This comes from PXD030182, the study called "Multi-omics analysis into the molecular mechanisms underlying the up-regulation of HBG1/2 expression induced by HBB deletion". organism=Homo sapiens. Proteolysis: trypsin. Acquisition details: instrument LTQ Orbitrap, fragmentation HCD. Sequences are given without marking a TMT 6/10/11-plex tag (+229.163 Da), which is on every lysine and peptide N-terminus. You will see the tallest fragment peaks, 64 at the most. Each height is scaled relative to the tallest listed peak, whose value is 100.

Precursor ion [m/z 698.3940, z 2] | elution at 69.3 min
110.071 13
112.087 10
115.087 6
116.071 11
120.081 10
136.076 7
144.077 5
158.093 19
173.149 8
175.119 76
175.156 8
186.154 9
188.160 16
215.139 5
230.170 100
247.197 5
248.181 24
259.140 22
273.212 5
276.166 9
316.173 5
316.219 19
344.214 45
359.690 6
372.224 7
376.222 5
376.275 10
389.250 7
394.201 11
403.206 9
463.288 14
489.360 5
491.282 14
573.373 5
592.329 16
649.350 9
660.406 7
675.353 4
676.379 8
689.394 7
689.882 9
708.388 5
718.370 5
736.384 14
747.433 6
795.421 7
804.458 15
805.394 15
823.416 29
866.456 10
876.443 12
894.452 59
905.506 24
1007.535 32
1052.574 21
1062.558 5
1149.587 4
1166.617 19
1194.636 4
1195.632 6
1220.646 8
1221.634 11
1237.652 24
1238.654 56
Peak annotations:
- immonium R-NH3, 112.087
- immonium F, 120.081
- y1-NH3, 158.093
- y1, 175.119
- int. LT, 215.139
- intact tag, 230.170
- y2-NH3, 259.140
- y2, 276.166
- a1, 316.219
- b1, 344.214
- y3-NH3, 372.224
- y3, 389.250
- a2, 463.288
- b2, 491.282
- y5, 573.373
- b3, 592.329
- b4, 649.350
- y6, 660.406
- p-H2O++, 689.394
- p-NH3++, 689.882
- a5, 708.388
- b5-H2O, 718.370
- b5, 736.384
- y7, 747.433
- a6, 795.421
- y8, 804.458
- b6, 823.416
- a7, 866.456
- b7-H2O, 876.443
- b7, 894.452
- y9, 905.506
- b8, 1007.535
- y10, 1052.574
Rank 1: NFTGSSALLTR
Estimated probability: 99%
Alternative assignments: -
Molecular formula: C58[13C]4H103N16[15N]O19 | Theoretical neutral mass: 1394.7721 Da | Order taken from the database: none